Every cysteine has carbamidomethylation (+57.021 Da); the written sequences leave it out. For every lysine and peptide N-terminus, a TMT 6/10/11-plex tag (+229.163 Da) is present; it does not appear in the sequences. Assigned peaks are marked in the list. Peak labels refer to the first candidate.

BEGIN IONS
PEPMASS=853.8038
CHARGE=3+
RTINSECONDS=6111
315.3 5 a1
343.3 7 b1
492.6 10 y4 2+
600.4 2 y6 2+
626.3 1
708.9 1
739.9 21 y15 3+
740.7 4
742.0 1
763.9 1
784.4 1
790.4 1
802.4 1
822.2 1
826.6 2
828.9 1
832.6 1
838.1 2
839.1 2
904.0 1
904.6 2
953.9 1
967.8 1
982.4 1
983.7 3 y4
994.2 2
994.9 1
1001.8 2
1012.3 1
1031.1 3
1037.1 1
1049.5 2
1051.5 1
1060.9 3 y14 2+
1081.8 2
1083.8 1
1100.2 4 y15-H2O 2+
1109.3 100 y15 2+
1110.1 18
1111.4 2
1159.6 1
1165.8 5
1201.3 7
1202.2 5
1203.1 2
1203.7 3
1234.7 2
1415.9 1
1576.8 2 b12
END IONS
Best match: IPPSEMFLSETDKYSK
Certainty: 0.99
Runners-up: none
Monoisotopic mass: 2558.3911 Da
Error: -0.6 ppm
Share of listed intensity explained: 63%
Backbone bonds with an ion: 4 of 15
Source protein: Cysteine--tRNA ligase, cytoplasmic (CARS1, P49589)
Residues: 685-700
Taxon: Homo sapiens

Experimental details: Derived from Homo sapiens. Sample conditions: fraction: 17. Peptides were generated by digestion with trypsin. MS2 spectra: CID, acquired on Orbitrap Fusion Lumos. Fragment tolerance: 0.5 m/z.